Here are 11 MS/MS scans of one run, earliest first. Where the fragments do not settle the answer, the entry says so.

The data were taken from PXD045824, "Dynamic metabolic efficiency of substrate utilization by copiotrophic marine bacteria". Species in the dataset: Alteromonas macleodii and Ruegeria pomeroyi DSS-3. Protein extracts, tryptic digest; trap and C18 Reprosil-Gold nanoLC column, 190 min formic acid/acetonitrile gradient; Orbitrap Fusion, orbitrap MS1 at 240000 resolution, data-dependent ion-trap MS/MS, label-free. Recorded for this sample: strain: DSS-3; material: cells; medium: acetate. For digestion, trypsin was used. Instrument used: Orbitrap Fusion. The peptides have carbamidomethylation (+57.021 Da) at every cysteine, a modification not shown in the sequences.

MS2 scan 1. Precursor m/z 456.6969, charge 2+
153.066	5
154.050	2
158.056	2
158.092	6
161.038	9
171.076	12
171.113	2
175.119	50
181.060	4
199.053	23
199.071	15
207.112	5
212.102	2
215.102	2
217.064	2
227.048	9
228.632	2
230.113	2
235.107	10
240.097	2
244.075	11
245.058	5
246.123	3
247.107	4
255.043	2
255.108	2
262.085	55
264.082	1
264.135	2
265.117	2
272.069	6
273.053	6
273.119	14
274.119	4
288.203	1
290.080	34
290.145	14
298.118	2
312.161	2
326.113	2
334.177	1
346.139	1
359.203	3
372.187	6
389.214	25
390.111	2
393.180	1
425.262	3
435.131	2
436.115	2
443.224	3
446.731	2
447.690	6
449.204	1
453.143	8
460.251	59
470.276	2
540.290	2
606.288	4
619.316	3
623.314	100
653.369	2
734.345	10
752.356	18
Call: CEYAVDR
Assignment confidence: near certain
Mods: only the fixed ones
Monoisotopic mass: 911.3807 Da
Fragment annotation: 158.092 y1-NH3; 171.113 internal AV; 175.119 y1; 207.112 internal YA-CO; 215.102 internal VD; 235.107 internal YA; 262.085 a2; 272.069 b2-H2O; 273.119 y2-NH3; 290.080 b2; 290.145 y2; 312.161 y5++; 334.177 internal YAV; 372.187 y3-NH3; 389.214 y3; 435.131 b3-H2O; 443.224 y4-NH3; 447.690 prec-H2O++; 449.204 internal YAVD; 453.143 b3; 460.251 y4; 606.288 y5-NH3; 623.314 y5; 734.345 y6-H2O; 752.356 y6

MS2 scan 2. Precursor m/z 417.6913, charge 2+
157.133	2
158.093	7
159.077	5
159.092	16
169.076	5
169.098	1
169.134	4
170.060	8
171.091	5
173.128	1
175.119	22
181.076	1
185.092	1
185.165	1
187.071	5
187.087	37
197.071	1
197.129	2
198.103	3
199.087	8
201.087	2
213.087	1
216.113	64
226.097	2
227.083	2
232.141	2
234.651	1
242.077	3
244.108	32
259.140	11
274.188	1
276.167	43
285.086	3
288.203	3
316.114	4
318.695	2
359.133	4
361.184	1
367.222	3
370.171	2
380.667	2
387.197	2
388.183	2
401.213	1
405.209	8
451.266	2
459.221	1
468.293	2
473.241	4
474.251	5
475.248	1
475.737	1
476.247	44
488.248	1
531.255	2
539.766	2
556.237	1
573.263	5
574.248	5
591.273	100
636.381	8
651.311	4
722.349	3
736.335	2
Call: GWDAETR
Assignment confidence: near certain
Mods: none
Monoisotopic mass: 833.3668 Da
Fragment annotation: 158.093 y1-NH3; 159.077 internal DA-CO; 159.092 W immonium; 175.119 y1; 187.071 internal DA; 201.087 internal AE; 216.113 a2; 226.097 b2-H2O; 244.108 b2; 259.140 y2-NH3; 276.167 y2; 316.114 internal DAE; 359.133 b3; 380.667 y6-NH3++; 387.197 y3-H2O; 388.183 y3-NH3; 405.209 y3; 459.221 y4-NH3; 476.247 y4; 573.263 y5-H2O; 574.248 y5-NH3; 591.273 y5

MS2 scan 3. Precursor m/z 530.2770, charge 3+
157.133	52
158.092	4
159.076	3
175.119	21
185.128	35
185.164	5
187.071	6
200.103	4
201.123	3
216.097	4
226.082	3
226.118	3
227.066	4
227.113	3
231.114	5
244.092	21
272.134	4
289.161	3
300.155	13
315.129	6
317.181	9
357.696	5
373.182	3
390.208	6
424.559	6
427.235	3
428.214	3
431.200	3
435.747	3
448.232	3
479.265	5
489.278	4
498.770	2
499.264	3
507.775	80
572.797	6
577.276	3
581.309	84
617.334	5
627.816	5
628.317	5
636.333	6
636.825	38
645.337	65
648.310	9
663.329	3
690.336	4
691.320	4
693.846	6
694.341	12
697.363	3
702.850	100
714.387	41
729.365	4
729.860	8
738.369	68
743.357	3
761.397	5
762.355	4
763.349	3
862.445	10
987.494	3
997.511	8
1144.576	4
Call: LADQFGSRPGAVTNR
Assignment confidence: near certain
Mods: none
Monoisotopic mass: 1587.8118 Da
Fragment annotation: 157.133 a2; 158.092 y1-NH3; 159.076 internal AD-CO; 175.119 y1; 185.128 b2; 187.071 internal AD; 201.123 internal VT; 216.097 internal TN; 226.118 internal PGA; 244.092 internal DQ; 272.134 y2-NH3; 289.161 y2; 300.155 b3; 315.129 internal ADQ; 357.696 y7++; 373.182 y3-NH3; 390.208 y3; 427.235 y8-NH3++; 428.214 b4; 435.747 y8++; 448.232 internal FGSR; 479.265 y9++; 489.278 y4; 498.770 y10-H2O++; 499.264 y10-NH3++; 507.775 y10++; 572.797 y11-NH3++; 581.309 y11++; 617.334 y6; 636.333 y12-H2O++; 636.825 y12-NH3++; 645.337 y12++; 693.846 y13-H2O++; 694.341 y13-NH3++; 697.363 y7-NH3; 702.850 y13++; 714.387 y7; 729.365 y14-H2O++; 729.860 y14-NH3++; 738.369 y14++; 997.511 y10-NH3; 1144.576 y11-NH3

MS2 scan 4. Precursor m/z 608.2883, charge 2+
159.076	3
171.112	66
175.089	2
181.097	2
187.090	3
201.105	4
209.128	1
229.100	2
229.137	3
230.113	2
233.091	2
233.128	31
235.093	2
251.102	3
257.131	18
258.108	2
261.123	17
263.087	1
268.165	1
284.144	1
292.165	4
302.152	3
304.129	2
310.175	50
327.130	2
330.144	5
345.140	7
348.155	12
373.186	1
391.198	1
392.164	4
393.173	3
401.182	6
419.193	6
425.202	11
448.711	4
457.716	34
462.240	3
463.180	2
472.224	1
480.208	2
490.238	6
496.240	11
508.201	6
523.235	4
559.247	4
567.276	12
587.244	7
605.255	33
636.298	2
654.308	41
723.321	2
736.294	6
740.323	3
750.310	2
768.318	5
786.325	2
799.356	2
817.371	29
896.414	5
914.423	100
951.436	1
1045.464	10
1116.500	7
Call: VAMPYSAADYK
Assignment confidence: near certain
Mods: none
Monoisotopic mass: 1214.5642 Da
Fragment annotation: 159.076 internal SA; 171.112 b2; 201.105 internal MP-CO; 229.100 internal MP; 230.113 internal SAA; 233.091 internal YS-H2O; 233.128 internal PY-CO; 251.102 internal YS; 258.108 internal AAD; 261.123 internal PY; 284.144 y5++; 292.165 y2-H2O; 302.152 b3; 310.175 y2; 330.144 internal PYS-H2O; 345.140 internal SAAD; 348.155 internal PYS; 392.164 internal MPY; 393.173 internal YSAA; 419.193 internal PYSA; 425.202 y3; 448.711 y8-H2O++; 457.716 y8++; 496.240 y4; 523.235 y9++; 567.276 y5; 605.255 internal PYSAAD; 636.298 y6-H2O; 654.308 y6; 799.356 y7-H2O; 817.371 y7; 896.414 y8-H2O; 914.423 y8; 1045.464 y9; 1116.500 y10

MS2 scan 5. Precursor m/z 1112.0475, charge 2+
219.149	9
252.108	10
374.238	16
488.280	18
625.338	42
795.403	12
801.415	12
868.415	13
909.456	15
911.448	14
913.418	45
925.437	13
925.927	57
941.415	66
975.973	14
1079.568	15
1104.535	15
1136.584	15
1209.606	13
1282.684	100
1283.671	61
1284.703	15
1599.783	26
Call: VFGADDQAHPAVNYLHNVAGK
Assignment confidence: toss-up
Fragment annotation: 219.149 a2; 252.108 internal HN; 374.238 y4; 488.280 y5; 625.338 y6; 801.415 y15-NH3++; 868.415 b16++; 913.418 a9; 925.437 b17++; 941.415 b9; 1282.684 y12

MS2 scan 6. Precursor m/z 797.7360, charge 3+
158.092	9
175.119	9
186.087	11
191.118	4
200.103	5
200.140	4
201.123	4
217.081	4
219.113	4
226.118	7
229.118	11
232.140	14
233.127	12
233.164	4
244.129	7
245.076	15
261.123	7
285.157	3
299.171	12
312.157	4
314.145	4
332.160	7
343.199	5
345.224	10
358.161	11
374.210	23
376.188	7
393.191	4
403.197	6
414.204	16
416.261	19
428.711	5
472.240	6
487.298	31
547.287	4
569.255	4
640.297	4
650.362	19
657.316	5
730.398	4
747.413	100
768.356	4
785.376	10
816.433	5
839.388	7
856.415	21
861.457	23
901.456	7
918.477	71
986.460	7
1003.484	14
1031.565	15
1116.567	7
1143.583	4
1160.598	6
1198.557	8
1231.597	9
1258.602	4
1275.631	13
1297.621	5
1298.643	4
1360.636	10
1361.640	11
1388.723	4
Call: DKVENAQAFLDELGNPYAALGR
Assignment confidence: near certain
Mods: none
Monoisotopic mass: 2390.1866 Da
Fragment annotation: 158.092 y1-NH3; 175.119 y1; 186.087 internal NA; 191.118 internal AF-CO; 200.103 internal AQ; 201.123 internal VE-CO; 217.081 internal DE-CO; 219.113 internal AF; 226.118 b2-H2O; 229.118 internal VE; 232.140 y2; 233.127 internal PY-CO; 244.129 b2; 245.076 internal DE; 261.123 internal PY; 285.157 internal LGN; 314.145 internal NAQ; 332.160 internal PYA; 343.199 b3; 345.224 y3; 358.161 internal LDE; 374.210 y7++; 376.188 internal FLD; 393.191 b7++; 403.197 internal PYAA; 416.261 y4; 428.711 b8++; 472.240 b4; 487.298 y5; 569.255 b5-NH3; 640.297 b6-NH3; 650.362 y6; 657.316 b6; 747.413 y7; 768.356 b7-NH3; 785.376 b7; 839.388 b8-NH3; 856.415 b8; 861.457 y8; 901.456 y9-NH3; 918.477 y9; 986.460 b9-NH3; 1003.484 b9; 1031.565 y10; 1116.567 b10; 1143.583 y11-NH3; 1160.598 y11; 1231.597 b11; 1258.602 y12-NH3; 1275.631 y12; 1360.636 b12; 1361.640 b12 isotope; 1388.723 y13

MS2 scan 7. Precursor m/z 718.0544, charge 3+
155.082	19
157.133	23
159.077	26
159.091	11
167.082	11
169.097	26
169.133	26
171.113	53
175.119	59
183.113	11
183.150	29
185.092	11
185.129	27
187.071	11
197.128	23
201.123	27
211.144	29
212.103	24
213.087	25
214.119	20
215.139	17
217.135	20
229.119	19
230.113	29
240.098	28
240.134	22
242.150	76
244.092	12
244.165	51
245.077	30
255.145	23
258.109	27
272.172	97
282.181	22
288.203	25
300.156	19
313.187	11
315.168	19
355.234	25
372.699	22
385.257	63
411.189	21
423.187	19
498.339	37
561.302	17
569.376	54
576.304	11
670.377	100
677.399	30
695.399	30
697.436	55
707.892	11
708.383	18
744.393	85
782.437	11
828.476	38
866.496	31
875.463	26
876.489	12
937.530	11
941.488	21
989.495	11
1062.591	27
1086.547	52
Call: AVALQADLLDEGQMQALLPR
Assignment confidence: near certain
Mods: none
Monoisotopic mass: 2151.1358 Da
Fragment annotation: 171.113 b2; 175.119 y1; 242.150 b3; 255.145 y2-NH3; 272.172 y2; 300.156 internal ADL; 313.187 internal ALQ; 355.234 b4; 385.257 y3; 498.339 y4; 569.376 y5; 697.436 y6; 782.437 b8; 828.476 y7

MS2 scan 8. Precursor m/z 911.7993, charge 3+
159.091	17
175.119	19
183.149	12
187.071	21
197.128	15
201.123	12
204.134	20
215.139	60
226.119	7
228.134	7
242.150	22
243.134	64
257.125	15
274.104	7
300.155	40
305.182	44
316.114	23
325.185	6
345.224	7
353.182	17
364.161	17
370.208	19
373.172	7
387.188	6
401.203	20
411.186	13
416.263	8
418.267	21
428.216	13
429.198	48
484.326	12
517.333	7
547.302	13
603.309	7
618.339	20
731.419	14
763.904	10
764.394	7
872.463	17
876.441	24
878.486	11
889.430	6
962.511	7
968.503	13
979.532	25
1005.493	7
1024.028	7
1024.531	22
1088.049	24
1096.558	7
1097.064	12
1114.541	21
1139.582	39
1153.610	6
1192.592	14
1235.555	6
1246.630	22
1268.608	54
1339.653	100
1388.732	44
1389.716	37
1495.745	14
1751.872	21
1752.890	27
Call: IEGEIQQLAPEHPVTEMWQVITGK
Assignment confidence: near certain
Mods: none
Monoisotopic mass: 2732.3844 Da
Fragment annotation: 159.091 W immonium; 201.123 y4-NH3++; 204.134 y2; 215.139 a2; 243.134 b2; 300.155 b3; 305.182 y3; 316.114 internal EGE; 364.161 internal PEH; 370.208 internal IQQ; 401.203 a4; 411.186 b4-H2O; 418.267 y4; 428.216 internal GEIQ; 429.198 b4; 517.333 y5; 876.441 y15++; 962.511 y8; 968.503 y17++; 1024.028 y18-NH3++; 1088.049 y19-NH3++; 1096.558 y19++; 1097.064 y19++ isotope; 1192.592 y10; 1388.732 y12; 1751.872 y15

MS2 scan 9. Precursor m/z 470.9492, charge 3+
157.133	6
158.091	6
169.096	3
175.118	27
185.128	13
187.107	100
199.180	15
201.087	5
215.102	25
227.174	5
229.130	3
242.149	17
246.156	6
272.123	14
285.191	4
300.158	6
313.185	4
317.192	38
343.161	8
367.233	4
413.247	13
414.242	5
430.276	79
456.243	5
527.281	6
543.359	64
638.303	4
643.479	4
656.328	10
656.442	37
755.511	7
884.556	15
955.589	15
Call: DVGALAEVLILAAR
Assignment confidence: near certain
Mods: none
Monoisotopic mass: 1409.8242 Da
Fragment annotation: 157.133 internal AL-CO; 158.091 y1-NH3; 175.118 y1; 185.128 internal AL; 187.107 a2; 199.180 internal LI-CO; 201.087 internal AE; 215.102 b2; 227.174 internal LI; 229.130 y2-NH3; 242.149 internal GAL; 246.156 y2; 272.123 b3; 313.185 internal GALA; 317.192 y3; 343.161 b4; 413.247 y4-NH3; 430.276 y4; 456.243 b5; 527.281 b6; 543.359 y5; 656.328 b7; 656.442 y6; 755.511 y7; 884.556 y8; 955.589 y9

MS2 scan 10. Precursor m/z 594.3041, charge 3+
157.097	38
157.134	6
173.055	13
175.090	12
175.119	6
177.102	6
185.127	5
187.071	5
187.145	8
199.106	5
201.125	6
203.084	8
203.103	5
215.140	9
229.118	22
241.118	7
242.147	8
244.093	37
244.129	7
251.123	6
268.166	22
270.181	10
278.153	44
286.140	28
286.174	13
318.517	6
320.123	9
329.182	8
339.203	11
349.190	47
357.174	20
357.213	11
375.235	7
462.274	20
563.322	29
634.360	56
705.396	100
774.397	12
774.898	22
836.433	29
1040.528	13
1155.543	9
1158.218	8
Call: GVLDGALDGFMAATLAMK
Assignment confidence: near certain
Mods: none
Monoisotopic mass: 1779.8899 Da
Fragment annotation: 157.097 b2; 157.134 internal AL-CO; 173.055 internal DG; 175.090 internal MA-CO; 185.127 internal AL; 187.145 internal TL-CO; 201.125 internal LD-CO; 203.084 internal MA; 215.140 internal TL; 229.118 internal LD; 244.093 internal DGA; 244.129 internal AAT; 268.166 internal ATL-H2O; 270.181 b3; 278.153 y2; 286.140 internal LDG; 286.174 internal ATL; 320.123 internal DGF; 349.190 y3; 357.174 internal LDGA; 357.213 internal AATL; 462.274 y4; 563.322 y5; 634.360 y6; 705.396 y7; 836.433 y8; 1040.528 y10; 1155.543 y11

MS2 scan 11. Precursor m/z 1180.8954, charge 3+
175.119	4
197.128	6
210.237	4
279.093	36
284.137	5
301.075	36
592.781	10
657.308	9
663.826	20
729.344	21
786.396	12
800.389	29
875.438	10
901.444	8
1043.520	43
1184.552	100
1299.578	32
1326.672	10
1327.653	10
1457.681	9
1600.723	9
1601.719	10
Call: VPVYMIGDPAPWMLEAVAGMIDPGETPEQAAER
Assignment confidence: very likely
Mods: none
Monoisotopic mass: 3539.6775 Da
Fragment annotation: 175.119 y1; 197.128 b2; 284.137 internal PW; 592.781 y11++; 657.308 internal PWMLE; 800.389 y7; 875.438 b8; 901.444 y8; 1043.520 b10; 1184.552 y11; 1299.578 y12; 1457.681 b13; 1600.723 y15; 1601.719 y15 isotope